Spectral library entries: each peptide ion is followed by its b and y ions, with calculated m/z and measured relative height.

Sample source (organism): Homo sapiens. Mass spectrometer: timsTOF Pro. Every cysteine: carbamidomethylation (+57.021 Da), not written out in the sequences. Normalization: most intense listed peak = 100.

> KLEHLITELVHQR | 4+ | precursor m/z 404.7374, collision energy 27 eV
220.622 = 38 [y3²⁺]; 303.178 = 37 [y2]
371.229 = 20 [b3]; 391.219 = 41 [y6²⁺]
440.236 = 100 [y3]; 441.743 = 61 [y7²⁺]
498.285 = 30 [y8²⁺]; 508.288 = 43 [b4]
539.305 = 75 [y4]; 539.319 = 22 [b9²⁺]
621.372 = 53 [b5]; 623.357 = 17 [y10²⁺]
652.389 = 59 [y5]; 734.456 = 16 [b6]
781.432 = 49 [y6]; 835.504 = 17 [b7]
882.479 = 77 [y7]; 964.546 = 24 [b8]
995.563 = 16 [y8]

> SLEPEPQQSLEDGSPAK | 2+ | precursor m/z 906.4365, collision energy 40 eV
315.203 = 63 [y3]; 330.166 = 86 [b3]
459.256 = 32 [y5]; 556.261 = 56 [b5]
574.283 = 100 [y6]; 703.326 = 41 [y7]
781.373 = 33 [b7]; 816.410 = 36 [y8]
903.442 = 68 [y9]; 996.463 = 16 [b9]
1031.500 = 32 [y10]; 1256.612 = 42 [y12]
1611.750 = 78 [y15]

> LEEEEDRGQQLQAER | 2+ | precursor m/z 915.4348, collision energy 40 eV
304.162 = 95 [y2]; 501.219 = 50 [b4]
503.257 = 100 [y4]; 616.341 = 66 [y5]
744.400 = 71 [y6]; 745.289 = 50 [b6]
872.458 = 20 [y7]; 929.480 = 71 [y8]
958.411 = 61 [b8]; 1086.470 = 16 [b9]
1214.528 = 61 [b10]; 1327.612 = 17 [b11]
1655.751 = 10 [b14]

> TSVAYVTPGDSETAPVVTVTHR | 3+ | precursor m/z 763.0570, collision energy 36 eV
288.155 = 60 [b3]; 359.193 = 35 [b4]
413.226 = 42 [y3]; 522.256 = 46 [b5]
613.342 = 32 [y5]; 621.324 = 29 [b6]
712.410 = 62 [y6]; 722.372 = 40 [b7]
783.400 = 27 [y15²⁺]; 811.478 = 25 [y7]
819.425 = 42 [b8]; 833.923 = 100 [y16²⁺]
883.458 = 41 [y17²⁺]; 908.531 = 23 [y8]
964.989 = 47 [y18²⁺]; 979.568 = 22 [y9]
991.473 = 46 [b10]; 1080.616 = 20 [y10]
1209.659 = 11 [y11]; 1565.792 = 26 [y15]

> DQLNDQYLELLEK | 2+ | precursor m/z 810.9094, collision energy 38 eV
357.177 = 42 [b3]; 389.239 = 61 [y3]
502.324 = 58 [y4]; 631.366 = 96 [y5]
744.450 = 100 [y6]; 877.369 = 74 [b7]
907.513 = 70 [y7]; 1035.572 = 55 [y8]
1150.599 = 35 [y9]; 1264.642 = 10 [y10]